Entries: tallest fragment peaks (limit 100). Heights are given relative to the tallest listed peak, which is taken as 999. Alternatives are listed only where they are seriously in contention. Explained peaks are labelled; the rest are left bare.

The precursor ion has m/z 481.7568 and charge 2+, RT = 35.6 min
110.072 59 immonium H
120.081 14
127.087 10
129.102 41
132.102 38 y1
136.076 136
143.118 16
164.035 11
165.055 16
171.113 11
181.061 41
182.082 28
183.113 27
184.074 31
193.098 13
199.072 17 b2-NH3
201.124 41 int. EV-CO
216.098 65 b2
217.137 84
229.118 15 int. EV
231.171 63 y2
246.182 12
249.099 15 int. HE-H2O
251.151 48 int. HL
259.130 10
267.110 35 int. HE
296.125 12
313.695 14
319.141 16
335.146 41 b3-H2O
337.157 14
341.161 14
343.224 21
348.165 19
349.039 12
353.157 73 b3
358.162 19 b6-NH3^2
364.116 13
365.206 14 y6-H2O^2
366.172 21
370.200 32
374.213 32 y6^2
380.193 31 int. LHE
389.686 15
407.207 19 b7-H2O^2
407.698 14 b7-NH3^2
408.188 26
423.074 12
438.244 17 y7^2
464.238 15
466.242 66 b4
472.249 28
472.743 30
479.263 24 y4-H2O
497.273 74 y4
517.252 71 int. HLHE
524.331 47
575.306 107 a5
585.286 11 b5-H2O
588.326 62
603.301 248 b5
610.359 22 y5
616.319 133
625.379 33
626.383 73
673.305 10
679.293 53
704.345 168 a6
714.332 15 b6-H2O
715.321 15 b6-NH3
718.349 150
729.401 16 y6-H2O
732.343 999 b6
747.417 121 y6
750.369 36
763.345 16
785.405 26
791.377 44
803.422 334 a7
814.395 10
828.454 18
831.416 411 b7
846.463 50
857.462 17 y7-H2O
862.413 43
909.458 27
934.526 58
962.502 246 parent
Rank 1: SQHLHEVL (99%)
Elemental formula: C42H67N13O13 | Calculated mass: 961.4981 Da | Share of listed intensity explained: 68% | Cleavages seen: 7 of 7 | Source protein: DNA-directed RNA polymerase I subunit RPA1 (POLR1A, O95602) | Position in protein: 1050-1057 | Order not shown by the fragments: none

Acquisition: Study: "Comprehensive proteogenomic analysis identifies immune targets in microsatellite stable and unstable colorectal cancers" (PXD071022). Material from Homo sapiens was analysed. Recorded for this sample: material: primary tumor tissue (colon); clinical group: colorectal adenocarcinoma; extract: HLA class I peptides (W6/32 immunoprecipitation). These are peptides measured without any protease digest. The mass spectrometer used for acquisition was Orbitrap Ascend.